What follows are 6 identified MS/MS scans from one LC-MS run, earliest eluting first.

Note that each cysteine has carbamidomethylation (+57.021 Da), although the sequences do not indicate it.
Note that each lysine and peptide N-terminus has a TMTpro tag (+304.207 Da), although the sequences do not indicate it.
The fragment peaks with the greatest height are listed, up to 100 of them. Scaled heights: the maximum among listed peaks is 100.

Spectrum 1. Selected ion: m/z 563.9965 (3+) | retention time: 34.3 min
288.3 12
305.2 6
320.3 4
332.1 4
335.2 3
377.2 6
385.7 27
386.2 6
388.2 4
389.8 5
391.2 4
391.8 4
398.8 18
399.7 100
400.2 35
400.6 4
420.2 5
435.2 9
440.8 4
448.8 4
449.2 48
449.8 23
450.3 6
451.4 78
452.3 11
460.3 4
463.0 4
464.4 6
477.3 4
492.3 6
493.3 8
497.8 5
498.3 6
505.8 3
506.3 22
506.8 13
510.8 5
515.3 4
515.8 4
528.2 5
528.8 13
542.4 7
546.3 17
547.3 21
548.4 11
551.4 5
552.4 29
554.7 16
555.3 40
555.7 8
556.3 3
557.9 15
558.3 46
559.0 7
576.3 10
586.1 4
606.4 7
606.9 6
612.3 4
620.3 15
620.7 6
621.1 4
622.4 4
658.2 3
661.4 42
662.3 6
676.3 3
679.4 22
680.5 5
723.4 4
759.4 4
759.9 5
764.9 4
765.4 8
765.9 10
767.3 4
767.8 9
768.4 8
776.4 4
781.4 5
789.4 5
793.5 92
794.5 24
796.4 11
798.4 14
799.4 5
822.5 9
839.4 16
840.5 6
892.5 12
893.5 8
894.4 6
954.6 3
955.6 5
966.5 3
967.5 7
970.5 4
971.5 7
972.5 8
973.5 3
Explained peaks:
ion	m/z
y1 +K	451.4
y3 +DI	679.4
y4 +N	793.5
y5 +V	892.5
y6++ +H	515.3
b2 +LE	547.3
b3 +N	661.4
b4 +H	798.4
b4++	399.7
b5++ +V	449.2
b8++ +NDI	620.3
y2-H2O	546.3
b6++ or y6-H2O++	506.3
b7-H2O++ or b7-NH3++	555.3
precursor-H2O+++	558.3
y1 M+1	452.3
b3 M+1	662.3
y3 M+1	680.5
y4 M+1	794.5
b4 M+1	799.4
y5 M+1	893.5
Peptide candidates:
- LENHVNDIK [99%]
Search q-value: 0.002
Protein: Nesprin-2 (SYNE2, Q8WXH0)
Neutral mass: 1688.968 Da

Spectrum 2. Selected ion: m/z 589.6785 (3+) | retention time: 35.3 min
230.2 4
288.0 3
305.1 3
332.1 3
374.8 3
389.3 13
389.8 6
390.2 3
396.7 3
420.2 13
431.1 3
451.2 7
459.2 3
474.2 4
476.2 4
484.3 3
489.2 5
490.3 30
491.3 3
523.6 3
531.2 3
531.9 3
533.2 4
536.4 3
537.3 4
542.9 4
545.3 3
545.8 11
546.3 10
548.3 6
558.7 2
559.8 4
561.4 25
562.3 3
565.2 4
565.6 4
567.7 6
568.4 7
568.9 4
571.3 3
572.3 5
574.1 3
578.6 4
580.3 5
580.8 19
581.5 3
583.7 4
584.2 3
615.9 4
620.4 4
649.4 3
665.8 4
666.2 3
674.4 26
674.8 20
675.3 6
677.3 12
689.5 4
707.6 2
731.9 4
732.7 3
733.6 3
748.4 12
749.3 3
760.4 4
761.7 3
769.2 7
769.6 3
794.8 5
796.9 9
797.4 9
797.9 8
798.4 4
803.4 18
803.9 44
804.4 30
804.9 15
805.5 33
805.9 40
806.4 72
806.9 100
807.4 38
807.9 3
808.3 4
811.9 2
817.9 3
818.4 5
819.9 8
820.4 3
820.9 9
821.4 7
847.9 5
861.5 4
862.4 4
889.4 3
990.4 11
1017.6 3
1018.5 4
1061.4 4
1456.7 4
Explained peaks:
ion	m/z
y4++	389.3
y7++ +ALE	545.8
y9++ +QE	674.4
b1 +D	420.2
b2 +Q	548.3
b3 +E	677.3
b4 +A	748.4
b5 +L	861.5
b6 +E	990.4
b7 +A	1061.4
b8++ +V	580.8
b9++ +K	797.4
a3	649.4
b4 M+1	749.3
Peptide candidates:
- DQEALEAVKR [90%]
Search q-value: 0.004
Protein: Structural maintenance of chromosomes protein 2 (SMC2, O95347)
Neutral mass: 1766.014 Da

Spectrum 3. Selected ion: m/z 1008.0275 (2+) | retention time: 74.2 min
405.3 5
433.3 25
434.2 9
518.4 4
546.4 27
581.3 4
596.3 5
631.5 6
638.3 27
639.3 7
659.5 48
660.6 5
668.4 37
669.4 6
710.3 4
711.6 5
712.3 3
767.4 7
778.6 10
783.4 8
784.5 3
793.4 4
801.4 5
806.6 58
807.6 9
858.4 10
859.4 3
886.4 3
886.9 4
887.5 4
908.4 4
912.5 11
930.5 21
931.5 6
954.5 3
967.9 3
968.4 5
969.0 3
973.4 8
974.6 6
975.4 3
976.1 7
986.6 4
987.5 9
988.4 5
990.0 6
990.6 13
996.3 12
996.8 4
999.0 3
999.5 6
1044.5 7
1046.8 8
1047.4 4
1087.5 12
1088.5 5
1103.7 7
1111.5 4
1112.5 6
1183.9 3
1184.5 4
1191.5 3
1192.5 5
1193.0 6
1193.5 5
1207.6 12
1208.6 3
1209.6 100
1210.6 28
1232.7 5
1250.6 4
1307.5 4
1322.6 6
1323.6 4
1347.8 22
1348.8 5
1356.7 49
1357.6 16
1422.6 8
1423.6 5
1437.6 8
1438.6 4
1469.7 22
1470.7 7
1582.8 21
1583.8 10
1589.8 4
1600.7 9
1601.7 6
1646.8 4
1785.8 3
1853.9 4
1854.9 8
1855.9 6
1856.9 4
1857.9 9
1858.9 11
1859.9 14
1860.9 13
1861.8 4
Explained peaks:
ion	m/z
y7	668.4
y8 +D	783.4
y9 +E	912.5
y11 +AE	1112.5
y12 +P	1209.6
y13 +F	1356.7
y14 +L	1469.7
y15 +L	1582.8
b1 +Q	433.3
b2 +L	546.4
b3 +L	659.5
b4 +F	806.6
b7 +PAE	1103.7
b8 +E	1232.7
b9 +D	1347.8
b12 +NGA	1589.8
b13 +G	1646.8
y12-H2O	1191.5
y12-NH3	1192.5
a1	405.3
a2	518.4
a3	631.5
a4	778.6
b1 M+1	434.2
b3 M+1	660.6
y7 M+1	669.4
y8 M+1	784.5
b4 M+1	807.6
y12 M+1	1210.6
b9 M+1	1348.8
y13 M+1	1357.6
y14 M+1	1470.7
y15 M+1	1583.8
Peptide candidates:
- QLLFPAEEDNGAGPPR [99%]
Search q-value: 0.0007
Protein: Rho guanine nucleotide exchange factor 1 (ARHGEF1, Q92888)
Neutral mass: 2014.040 Da

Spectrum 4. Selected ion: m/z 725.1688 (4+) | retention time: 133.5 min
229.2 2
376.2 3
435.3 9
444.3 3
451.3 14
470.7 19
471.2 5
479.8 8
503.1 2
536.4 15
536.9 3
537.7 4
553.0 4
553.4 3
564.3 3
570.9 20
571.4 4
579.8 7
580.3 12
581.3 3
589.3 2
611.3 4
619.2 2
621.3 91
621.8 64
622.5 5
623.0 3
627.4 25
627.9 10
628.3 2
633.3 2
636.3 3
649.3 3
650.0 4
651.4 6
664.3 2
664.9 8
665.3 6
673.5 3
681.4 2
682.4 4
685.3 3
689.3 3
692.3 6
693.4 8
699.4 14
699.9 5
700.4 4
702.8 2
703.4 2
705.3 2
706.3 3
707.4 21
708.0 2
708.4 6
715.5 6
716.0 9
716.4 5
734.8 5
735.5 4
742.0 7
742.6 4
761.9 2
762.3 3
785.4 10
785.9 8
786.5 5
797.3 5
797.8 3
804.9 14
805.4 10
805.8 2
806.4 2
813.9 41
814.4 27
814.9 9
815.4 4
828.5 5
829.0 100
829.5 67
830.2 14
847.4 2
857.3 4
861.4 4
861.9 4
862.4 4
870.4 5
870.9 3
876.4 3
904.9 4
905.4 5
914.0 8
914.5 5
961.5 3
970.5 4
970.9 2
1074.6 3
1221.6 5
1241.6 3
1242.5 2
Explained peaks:
ion	m/z
y13	1241.6
y13++	621.3
y16++ +TAR	785.4
y17++ +G	813.9
b4	673.5
b8++	536.4
b14++	829.0
y17-H2O++	804.9
y14++ or y8-NH3	699.4
y13 M+1	1242.5
Peptide candidates:
- IALALTAISLGTARPPPSM(+15.99)SAAGLAAR [90%]
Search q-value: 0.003
Protein: Serine/arginine repetitive matrix protein 2 (SRRM2, Q9UQ35)
Neutral mass: 2896.646 Da

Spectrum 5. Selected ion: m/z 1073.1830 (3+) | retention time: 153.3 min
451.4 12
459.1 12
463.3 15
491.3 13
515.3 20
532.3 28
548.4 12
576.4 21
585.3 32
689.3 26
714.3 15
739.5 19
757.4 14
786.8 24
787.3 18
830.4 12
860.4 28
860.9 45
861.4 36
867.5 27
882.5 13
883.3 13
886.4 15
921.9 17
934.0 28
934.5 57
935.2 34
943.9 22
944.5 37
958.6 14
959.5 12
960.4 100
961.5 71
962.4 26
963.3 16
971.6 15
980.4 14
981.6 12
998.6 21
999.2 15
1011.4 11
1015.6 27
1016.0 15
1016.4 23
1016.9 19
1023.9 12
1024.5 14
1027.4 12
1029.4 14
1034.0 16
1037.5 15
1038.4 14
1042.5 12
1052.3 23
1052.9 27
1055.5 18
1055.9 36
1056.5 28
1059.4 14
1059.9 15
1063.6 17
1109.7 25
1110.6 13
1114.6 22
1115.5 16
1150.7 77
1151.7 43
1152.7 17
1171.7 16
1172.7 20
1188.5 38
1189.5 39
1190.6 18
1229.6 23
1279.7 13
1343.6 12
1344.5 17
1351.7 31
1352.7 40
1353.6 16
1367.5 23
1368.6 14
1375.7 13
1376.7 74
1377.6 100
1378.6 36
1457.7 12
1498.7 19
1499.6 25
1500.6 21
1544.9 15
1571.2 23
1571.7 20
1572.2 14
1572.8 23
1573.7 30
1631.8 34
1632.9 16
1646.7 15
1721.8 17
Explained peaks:
ion	m/z
y8	960.4
y10 +ID	1188.5
y11 +Y	1351.7
y12 +F	1498.7
y22++	1343.6
b2 +LN	532.3
b4 +PQ	757.4
b5 +E	886.4
b7 +EV	1114.6
b8 +D	1229.6
b9 +M(+15.99)	1376.7
b11 +PV	1572.8
b12++ +F	860.9
b13++ +F	934.0
b14++ +Y	1016.0
b2-NH3	515.3
b4-H2O	739.5
b6-NH3	998.6
y8 M+1	961.5
b7 M+1	1115.5
Peptide candidates:
- LNPQEEVDM(+15.99)PVFFYIDPEFAEDPR [99%]
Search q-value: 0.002
Protein: Cytochrome c oxidase assembly protein COX11, mitochondrial (COX11, Q9Y6N1)
Neutral mass: 3216.527 Da

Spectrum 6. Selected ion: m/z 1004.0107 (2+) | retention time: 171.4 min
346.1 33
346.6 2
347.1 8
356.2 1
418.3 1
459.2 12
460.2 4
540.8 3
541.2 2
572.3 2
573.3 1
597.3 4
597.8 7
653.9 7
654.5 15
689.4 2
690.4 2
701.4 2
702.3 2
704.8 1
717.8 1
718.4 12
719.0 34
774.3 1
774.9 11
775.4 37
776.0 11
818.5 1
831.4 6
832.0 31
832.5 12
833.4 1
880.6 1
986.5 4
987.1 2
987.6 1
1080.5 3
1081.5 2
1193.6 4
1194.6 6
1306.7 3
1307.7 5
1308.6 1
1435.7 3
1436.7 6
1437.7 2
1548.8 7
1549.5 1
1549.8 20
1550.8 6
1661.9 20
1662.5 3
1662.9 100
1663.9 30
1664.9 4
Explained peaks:
ion	m/z
y3 +PDD	346.1
y4 +L	459.2
y6 +EL	701.4
b1 +I	418.3
b4 +DGV	689.4
b5 +E	818.5
b7 +DM(+15.99)	1080.5
b8 +L	1193.6
b9 +L	1306.7
b10 +E	1435.7
b11 +L	1548.8
b12 +L	1661.9
y4 M+1	460.2
b7 M+1	1081.5
Peptide candidates:
- IDGVEDM(+15.99)LLELLPDD [90%]
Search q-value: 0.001
Protein: T-cell leukemia/lymphoma protein 1A (TCL1A, P56279)
Neutral mass: 2006.007 Da

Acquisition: Sample origin: Homo sapiens. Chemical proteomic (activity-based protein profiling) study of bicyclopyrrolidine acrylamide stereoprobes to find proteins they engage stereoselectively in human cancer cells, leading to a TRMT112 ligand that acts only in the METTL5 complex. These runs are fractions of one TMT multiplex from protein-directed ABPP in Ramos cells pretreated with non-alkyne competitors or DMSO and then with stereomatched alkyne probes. Sample details: strain: Ramos; material: cells; extract: streptavidin enrichment of probe-labelled proteins (protein-directed ABPP); method: TMT multiplex, MS3, Orbitrap; multiplexed conditions: DMSO or competitors FWG-1A, FWG-1B, FWG-2A, FWG-2B (50 µM, 3 h) followed by alkyne probes FWG-3A, FWG-3B, FWG-4A, FWG-4B (10 µM, 1 h); fraction: 06. Proteins were subjected to digestion with trypsin. Fragmentation mode: CID. Fragment m/z values are accurate only to about 0.5.